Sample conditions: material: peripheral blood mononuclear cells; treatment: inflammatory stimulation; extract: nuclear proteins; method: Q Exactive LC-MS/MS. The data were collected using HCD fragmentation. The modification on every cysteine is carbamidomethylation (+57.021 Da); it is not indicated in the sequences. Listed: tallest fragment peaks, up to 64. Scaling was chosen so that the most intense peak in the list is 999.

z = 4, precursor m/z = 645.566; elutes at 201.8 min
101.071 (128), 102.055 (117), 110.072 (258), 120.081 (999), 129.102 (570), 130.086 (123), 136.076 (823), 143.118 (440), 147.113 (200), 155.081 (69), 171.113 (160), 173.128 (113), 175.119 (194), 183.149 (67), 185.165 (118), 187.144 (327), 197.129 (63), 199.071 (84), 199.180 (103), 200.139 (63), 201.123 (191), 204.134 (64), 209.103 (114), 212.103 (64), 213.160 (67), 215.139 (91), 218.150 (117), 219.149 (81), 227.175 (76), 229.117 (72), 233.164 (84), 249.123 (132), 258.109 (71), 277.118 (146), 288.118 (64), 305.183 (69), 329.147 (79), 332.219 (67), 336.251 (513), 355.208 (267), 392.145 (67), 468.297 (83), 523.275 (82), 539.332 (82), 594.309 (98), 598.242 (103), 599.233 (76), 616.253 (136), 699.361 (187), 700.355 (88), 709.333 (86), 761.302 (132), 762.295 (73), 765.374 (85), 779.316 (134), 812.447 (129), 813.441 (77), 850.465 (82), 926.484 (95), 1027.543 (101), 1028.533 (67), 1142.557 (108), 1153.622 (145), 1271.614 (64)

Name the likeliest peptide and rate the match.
{"QEASEAYLVGLFEDTNLCAIHAK": 0.99}

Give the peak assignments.
101.07: a1, 102.06: immonium E, 110.07: immonium H, 120.08: immonium F, 129.10: y1-H2O, 130.09: y1-NH3, 136.08: immonium Y, 143.12: int GL-CO, 147.11: y1, 171.11: int GL, 185.17: int LV-CO, 200.14: y2-H2O, 201.12: y2-NH3, 209.10: int HA, 213.16: int LV, 218.15: y2, 249.12: int FE-CO, 258.11: b2, 277.12: int FE, 288.12: int EAS, 329.15: b3, 355.21: y3, 392.15: int FED, 468.30: y4, 539.33: y5, 598.24: b6-H2O, 599.23: b6-NH3, 616.25: b6, 699.36: y6, 761.30: b7-H2O, 762.30: b7-NH3, 779.32: b7, 812.45: y7, 926.48: y8, 1027.54: y9, 1142.56: y10, 1271.61: y11

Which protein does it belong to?
Histone H3.3 (H3-3A, P84243), residues 94 to 116; number of other genes with the same peptide: 1.